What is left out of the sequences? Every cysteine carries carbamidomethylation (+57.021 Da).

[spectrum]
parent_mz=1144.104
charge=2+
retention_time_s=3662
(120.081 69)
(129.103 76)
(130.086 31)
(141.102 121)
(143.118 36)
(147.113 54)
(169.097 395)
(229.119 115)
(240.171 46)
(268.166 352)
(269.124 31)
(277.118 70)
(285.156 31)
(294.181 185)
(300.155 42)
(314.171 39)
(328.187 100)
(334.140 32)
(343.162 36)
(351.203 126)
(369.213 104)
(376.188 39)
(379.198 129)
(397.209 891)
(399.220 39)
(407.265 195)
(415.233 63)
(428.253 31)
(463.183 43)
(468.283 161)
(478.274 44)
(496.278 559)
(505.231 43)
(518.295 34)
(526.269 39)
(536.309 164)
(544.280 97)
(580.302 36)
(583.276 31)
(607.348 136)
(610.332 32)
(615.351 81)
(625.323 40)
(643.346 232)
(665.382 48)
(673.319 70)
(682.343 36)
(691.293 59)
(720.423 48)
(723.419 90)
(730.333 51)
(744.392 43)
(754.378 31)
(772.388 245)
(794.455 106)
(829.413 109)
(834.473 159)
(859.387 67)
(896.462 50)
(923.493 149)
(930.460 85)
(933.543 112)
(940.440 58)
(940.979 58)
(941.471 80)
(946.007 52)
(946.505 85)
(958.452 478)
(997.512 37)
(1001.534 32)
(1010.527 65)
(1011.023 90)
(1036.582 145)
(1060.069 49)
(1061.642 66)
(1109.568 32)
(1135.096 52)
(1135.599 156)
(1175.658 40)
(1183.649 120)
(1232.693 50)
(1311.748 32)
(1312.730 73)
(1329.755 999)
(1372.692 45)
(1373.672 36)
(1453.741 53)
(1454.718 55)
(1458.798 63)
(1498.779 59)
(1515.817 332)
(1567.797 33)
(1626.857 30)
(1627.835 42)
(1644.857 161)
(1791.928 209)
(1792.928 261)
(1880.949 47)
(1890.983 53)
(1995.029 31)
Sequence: PAVEVFEGEPGNKVNLAELFK
Estimated confidence: 99%
PTMs: none | Chemical formula: C105H163N25O32 | Monoisotopic mass: 2286.1896 Da | Share of listed intensity explained: 83% | Backbone bonds with an ion: 18 of 20 | From protein: Peroxiredoxin-5, mitochondrial (PRDX5, P30044) | Position in protein: 63-83 | Taxon: Homo sapiens | Precursor neutral mass: 2286.193 Da | Order not shown by the fragments: P1-A2, G11-N12
Assigned peaks: 120.081 is imm F, 129.103 is y_1-18, 130.086 is y_1-17, 141.102 is a_2, 147.113 is y_1, 169.097 is b_2, 229.119 is internal VE, 240.171 is a_3, 268.166 is b_3, 269.124 is internal PGN, 277.118 is internal FE, 294.181 is y_2, 300.155 is internal AVE, 314.171 is internal LAE, 328.187 is internal VEV, 334.140 is internal FEG, 369.213 is a_4, 376.188 is internal EVF, 379.198 is b_4-18, 397.209 is b_4, 407.265 is y_3, 463.183 is internal FEGE, 468.283 is a_5, 496.278 is b_5, 505.231 is internal EVFE, 518.295 is y_4-18, 536.309 is y_4, 607.348 is y_5, 610.332 is internal PGNKVN, 615.351 is a_6, 643.346 is b_6, 665.382 is y_12^2+, 720.423 is y_6, 744.392 is a_7, 754.378 is b_7-18, 772.388 is b_7, 829.413 is b_8, 834.473 is y_7, 896.462 is y_16^2+, 930.460 is a_9, 933.543 is y_8, 940.440 is b_9-18, 940.979 is b_18^2+, 946.007 is y_17^2+, 946.505 is y_17^2+ isotope, 958.452 is b_9, 997.512 is b_19^2+, 1010.527 is y_18^2+, 1011.023 is y_18^2+ isotope, 1060.069 is y_19^2+, 1061.642 is y_9, 1135.096 is precursor-18^2+, 1135.599 is precursor-17^2+, 1232.693 is y_11, 1311.748 is y_12-18, 1312.730 is y_12-17, 1329.755 is y_12, 1453.741 is b_14, 1458.798 is y_13, 1498.779 is y_14-17, 1515.817 is y_14, 1626.857 is y_15-18, 1627.835 is y_15-17, 1644.857 is y_15, 1791.928 is y_16, 1792.928 is y_16 isotope, 1880.949 is b_18, 1890.983 is y_17

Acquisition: The sample originates from Homo sapiens. Fragmentation was carried out by HCD.